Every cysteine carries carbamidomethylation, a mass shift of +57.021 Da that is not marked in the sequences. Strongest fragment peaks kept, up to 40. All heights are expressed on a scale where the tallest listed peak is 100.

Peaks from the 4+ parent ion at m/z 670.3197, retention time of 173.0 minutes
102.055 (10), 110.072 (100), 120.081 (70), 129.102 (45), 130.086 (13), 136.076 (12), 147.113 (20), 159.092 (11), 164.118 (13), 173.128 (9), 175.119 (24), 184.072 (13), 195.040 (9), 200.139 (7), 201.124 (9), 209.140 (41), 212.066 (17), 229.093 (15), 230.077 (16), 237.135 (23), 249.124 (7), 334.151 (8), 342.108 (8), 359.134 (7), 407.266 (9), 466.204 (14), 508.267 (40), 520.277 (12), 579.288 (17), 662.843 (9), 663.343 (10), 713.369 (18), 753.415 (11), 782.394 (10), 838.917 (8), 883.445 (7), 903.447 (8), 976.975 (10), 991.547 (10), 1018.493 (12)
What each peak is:
175.119 y1 +R
508.267 y3 +FW
883.445 y6 +FLD
520.277 y7^2 +R
662.843 y10^2 +VAD
713.369 y11^2 +T
838.917 y13^2 +NH
903.447 y14^2 +E
976.975 y15^2 +F
237.135 b2 +HV
466.204 b4 +DN
579.288 b5 +I
334.151 b3-H2O
209.140 a2
173.128 TV-CO internal
201.124 TV internal
230.077 DN internal
102.055 imm. E
110.072 imm. H
120.081 imm. F
159.092 imm. W
663.343 y10^2 isotope
What it could be:
* HVDNIM(ox)FENHTVADRFLDFWR, confident
Modified residues: oxidation on M6; Calculated monoisotopic mass: 2677.2496 Da; Share of listed intensity explained: 66%; Backbone bonds with an ion: 12 of 20; Protein's organism: Homo sapiens; Observed mass: 2677.250 Da; Stretches of unproven order: H1-V2, D3-N4, N9-H10, V12-D14, F16-D18, F19-W20

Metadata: Sample from Homo sapiens. Experimental condition: material: primary fibroblasts; treatment: interleukin 1-beta; extract: cytoplasmic fraction; method: Q Exactive, data-dependent, label-free. Enzyme used for proteolysis: trypsin. The method of fragmentation was HCD.